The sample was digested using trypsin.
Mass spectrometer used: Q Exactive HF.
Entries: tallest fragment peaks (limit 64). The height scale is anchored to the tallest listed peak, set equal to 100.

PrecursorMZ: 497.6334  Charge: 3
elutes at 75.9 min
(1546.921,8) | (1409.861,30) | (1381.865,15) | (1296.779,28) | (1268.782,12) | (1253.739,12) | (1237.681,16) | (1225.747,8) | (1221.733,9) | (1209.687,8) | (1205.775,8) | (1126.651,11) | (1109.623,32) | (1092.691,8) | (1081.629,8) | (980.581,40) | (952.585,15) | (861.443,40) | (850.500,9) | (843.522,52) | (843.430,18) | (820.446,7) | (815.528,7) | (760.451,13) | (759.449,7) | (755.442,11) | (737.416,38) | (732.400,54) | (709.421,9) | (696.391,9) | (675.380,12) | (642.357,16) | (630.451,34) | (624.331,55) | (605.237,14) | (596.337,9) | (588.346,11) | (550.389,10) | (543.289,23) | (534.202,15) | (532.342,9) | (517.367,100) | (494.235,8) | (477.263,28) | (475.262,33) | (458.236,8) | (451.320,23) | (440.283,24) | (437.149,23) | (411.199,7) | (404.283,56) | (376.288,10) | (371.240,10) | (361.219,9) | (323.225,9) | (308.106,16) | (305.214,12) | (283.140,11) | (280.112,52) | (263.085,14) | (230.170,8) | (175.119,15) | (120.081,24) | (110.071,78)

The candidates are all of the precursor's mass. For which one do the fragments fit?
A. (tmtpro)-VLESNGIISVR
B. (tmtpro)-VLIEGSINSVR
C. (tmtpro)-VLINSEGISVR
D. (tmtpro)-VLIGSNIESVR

Option B, (tmtpro)-VLIEGSINSVR. Matched fragment ions of the b and y series: 4 for A, 10 for B, 6 for C and 6 for D.

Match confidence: firm, 99%
Explained peaks:
175.119 y1
361.219 y3
475.262 y4
588.346 y5
675.380 y6
732.400 y7
861.443 y8
404.283 b1
517.367 b2
630.451 b3
458.236 y4-NH3
843.430 y8-H2O
376.288 a1
305.214 tag ion